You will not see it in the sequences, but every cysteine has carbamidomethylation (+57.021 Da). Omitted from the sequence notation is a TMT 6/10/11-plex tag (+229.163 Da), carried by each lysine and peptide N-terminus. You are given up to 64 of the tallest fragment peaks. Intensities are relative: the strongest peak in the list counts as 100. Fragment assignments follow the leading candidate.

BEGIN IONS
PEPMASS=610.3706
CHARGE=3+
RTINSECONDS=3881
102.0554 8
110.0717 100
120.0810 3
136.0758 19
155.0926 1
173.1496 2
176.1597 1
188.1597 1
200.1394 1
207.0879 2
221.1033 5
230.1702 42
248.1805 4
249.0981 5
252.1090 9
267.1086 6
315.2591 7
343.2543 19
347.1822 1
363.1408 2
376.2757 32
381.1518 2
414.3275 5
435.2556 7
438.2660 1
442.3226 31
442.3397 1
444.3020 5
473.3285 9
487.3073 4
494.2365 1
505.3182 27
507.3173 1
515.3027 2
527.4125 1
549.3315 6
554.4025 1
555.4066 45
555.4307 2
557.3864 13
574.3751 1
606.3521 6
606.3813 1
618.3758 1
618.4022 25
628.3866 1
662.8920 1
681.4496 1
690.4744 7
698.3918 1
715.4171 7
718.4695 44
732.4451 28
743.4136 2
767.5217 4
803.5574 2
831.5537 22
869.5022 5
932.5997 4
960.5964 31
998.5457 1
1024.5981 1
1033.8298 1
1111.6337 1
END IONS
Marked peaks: immonium E 102.06, immonium H 110.07, immonium Y 136.08, cleaved tag 230.17, int. EH-H2O 249.10, int. HN 252.11, int. EH 267.11, a1 315.26, b1 343.25, int. EHN-H2O 363.14, y1 376.28, int. EHN 381.15, a2 414.33, y5++ 435.26, b2 442.32, y2-H2O 487.31, int. LEHN 494.24, y2 505.32, a3 527.41, b7++ 549.33, b3 555.41, b8++ 606.35, y3 618.40, b9++ 662.89, a4 690.47, y4-NH3 715.42, b4 718.47, y4 732.45, a5 803.56, b5 831.55, y5 869.50, a6 932.60, b6 960.60, y6 998.55, y7 1111.63
Candidates, best first: {"LVLYLEHNLEK": "high"}
Mods: only the fixed ones
Molecular formula: C80[13C]8H143N17[15N]2O22
Calculated mass: 1828.0864 Da
Share of listed intensity explained: 88%
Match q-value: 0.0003
Taxon: Mus musculus
Order taken from the database: none

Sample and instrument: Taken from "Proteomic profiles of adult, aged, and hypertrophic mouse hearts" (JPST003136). The sample comes from Mus musculus. Left ventricles homogenized and sonicated, trypsin digested, TMT 10-plex labelled, high-pH reversed-phase fractionated; nanoLC on Easy-nLC, 120 min gradient, Q-Exactive HF DDA top 15. Experimental condition: strain: C57BL/6J; material: heart left ventricle. The digestion used trypsin. Precursors were fragmented using HCD.